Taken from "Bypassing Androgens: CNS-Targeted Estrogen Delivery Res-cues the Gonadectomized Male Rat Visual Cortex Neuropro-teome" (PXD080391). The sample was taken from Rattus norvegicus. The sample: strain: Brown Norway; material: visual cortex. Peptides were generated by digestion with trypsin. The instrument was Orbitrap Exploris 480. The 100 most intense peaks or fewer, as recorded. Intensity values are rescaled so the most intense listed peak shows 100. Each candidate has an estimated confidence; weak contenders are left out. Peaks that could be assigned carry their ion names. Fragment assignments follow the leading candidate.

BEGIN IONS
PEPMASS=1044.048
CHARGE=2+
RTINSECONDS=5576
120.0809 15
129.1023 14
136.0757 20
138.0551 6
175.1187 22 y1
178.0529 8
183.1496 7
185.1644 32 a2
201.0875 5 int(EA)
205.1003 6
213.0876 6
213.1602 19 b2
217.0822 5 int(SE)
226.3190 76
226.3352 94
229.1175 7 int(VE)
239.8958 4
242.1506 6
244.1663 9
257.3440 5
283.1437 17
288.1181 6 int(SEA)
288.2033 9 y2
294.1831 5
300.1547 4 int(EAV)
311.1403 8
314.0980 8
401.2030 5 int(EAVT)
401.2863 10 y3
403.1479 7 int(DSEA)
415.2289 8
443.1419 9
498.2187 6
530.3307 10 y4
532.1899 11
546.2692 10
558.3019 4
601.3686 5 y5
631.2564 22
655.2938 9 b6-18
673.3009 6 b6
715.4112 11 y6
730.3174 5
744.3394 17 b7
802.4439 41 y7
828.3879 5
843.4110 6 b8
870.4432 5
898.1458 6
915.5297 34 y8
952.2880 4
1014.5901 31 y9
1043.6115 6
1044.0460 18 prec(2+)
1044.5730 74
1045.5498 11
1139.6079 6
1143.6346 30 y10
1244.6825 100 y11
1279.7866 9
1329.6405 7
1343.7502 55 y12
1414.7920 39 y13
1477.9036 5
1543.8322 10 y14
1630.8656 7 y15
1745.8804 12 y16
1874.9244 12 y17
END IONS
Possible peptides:
- IVEDSEAVTEVLSNAELLR - 99%
Modifications: none; Chemical formula: C89H151N23O34; Theoretical neutral mass: 2086.0794 Da; Cleavages seen: 17 of 18; Source protein: 26S proteasome non-ATPase regulatory subunit 5 (Psmd5, G3V8G2); Protein positions: 110-128; Organism: Rattus norvegicus; Precursor neutral mass: 2086.081 Da